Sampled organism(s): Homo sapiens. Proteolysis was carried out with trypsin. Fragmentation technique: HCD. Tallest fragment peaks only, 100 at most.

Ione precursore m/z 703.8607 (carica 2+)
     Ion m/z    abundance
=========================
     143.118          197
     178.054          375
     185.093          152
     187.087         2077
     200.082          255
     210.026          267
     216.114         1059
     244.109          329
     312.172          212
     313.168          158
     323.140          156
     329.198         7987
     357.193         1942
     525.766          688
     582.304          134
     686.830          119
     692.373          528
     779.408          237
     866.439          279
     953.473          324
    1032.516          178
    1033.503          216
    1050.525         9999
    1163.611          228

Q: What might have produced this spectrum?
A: [+57.0215]-WLPSSSPVTGYR 85%; or something else 15%

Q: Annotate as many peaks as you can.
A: 185.09 int(PS), 216.11 a1, 244.11 b1, 329.20 a2, 357.19 b2, 525.77 y10^2, 582.30 y11^2, 692.37 y6, 779.41 y7, 866.44 y8, 953.47 y9, 1032.52 y10-18, 1033.50 y10-17, 1050.53 y10, 1163.61 y11

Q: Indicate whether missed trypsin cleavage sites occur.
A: No missed sites.

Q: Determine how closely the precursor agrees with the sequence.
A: That is an error of +5.6 ppm, since the calculated m/z is 703.8568.

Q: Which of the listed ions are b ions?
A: b1 and b2.

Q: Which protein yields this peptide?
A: Fibronectin (FN1, P02751), residues 1653 to 1664.